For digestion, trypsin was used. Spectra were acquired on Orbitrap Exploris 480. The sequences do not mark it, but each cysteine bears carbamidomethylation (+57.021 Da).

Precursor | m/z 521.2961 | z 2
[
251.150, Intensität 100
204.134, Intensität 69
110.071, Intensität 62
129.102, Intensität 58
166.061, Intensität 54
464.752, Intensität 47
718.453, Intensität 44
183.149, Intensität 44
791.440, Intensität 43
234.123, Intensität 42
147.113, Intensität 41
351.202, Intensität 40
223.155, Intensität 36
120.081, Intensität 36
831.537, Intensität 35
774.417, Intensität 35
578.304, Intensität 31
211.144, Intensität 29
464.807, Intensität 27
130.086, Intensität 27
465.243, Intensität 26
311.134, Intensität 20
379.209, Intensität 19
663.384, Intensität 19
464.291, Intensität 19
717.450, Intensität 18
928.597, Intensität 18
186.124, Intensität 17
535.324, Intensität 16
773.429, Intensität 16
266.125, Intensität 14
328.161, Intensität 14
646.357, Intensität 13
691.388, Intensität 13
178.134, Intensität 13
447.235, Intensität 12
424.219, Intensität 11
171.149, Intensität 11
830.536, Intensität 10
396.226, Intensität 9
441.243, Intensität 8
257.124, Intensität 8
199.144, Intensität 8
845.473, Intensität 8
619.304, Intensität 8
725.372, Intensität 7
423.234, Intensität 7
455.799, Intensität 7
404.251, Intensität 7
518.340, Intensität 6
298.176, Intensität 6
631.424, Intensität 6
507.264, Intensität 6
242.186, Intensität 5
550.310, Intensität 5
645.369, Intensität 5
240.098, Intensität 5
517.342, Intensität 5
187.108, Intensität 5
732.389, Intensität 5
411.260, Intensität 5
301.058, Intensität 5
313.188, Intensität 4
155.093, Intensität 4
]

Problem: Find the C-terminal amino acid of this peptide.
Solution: The residue is lysine (K).

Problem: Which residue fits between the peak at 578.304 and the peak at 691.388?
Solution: The gap is 113.084, which matches leucine or isoleucine (L/I), residue mass 113.084.

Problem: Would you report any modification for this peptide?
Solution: No, nothing to report.

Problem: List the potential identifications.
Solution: LHQQALFGK 99%

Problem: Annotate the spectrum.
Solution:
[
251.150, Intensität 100 b2
204.134, Intensität 69 y2
110.071, Intensität 62 imm(H)
129.102, Intensität 58 y1-H2O
166.061, Intensität 54 ?
464.752, Intensität 47 y8^2+
718.453, Intensität 44 ?
183.149, Intensität 44 ?
791.440, Intensität 43 y7
234.123, Intensität 42 ?
147.113, Intensität 41 y1
351.202, Intensität 40 y3
223.155, Intensität 36 a2
120.081, Intensität 36 imm(F)
831.537, Intensität 35 ?
774.417, Intensität 35 y7-NH3
578.304, Intensität 31 b5
211.144, Intensität 29 ?
464.807, Intensität 27 ?
130.086, Intensität 27 y1-NH3
465.243, Intensität 26 ?
311.134, Intensität 20 ?
379.209, Intensität 19 b3
663.384, Intensität 19 y6
464.291, Intensität 19 y4
717.450, Intensität 18 ?
928.597, Intensität 18 ?
186.124, Intensität 17 y2-H2O
535.324, Intensität 16 y5
773.429, Intensität 16 ?
266.125, Intensität 14 int. HQ
328.161, Intensität 14 int. QQA
646.357, Intensität 13 y6-NH3
691.388, Intensität 13 b6
178.134, Intensität 13 ?
447.235, Intensität 12 ?
424.219, Intensität 11 ?
171.149, Intensität 11 ?
830.536, Intensität 10 ?
396.226, Intensität 9 y7^2+
441.243, Intensität 8 int. QQAL
257.124, Intensität 8 int. QQ
199.144, Intensität 8 ?
845.473, Intensität 8 ?
619.304, Intensität 8 ?
725.372, Intensität 7 ?
423.234, Intensität 7 ?
455.799, Intensität 7 ?
404.251, Intensität 7 ?
518.340, Intensität 6 ?
298.176, Intensität 6 ?
631.424, Intensität 6 ?
507.264, Intensität 6 b4
242.186, Intensität 5 ?
550.310, Intensität 5 a5
645.369, Intensität 5 ?
240.098, Intensität 5 ?
517.342, Intensität 5 ?
187.108, Intensität 5 y2-NH3
732.389, Intensität 5 ?
411.260, Intensität 5 ?
301.058, Intensität 5 ?
313.188, Intensität 4 int. QAL
155.093, Intensität 4 ?
]

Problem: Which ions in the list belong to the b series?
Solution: b2, b3, b4, b5 and b6.

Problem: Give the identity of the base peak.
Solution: m/z 251.150, ion b2, the first 2 residues (LH), charge 1+.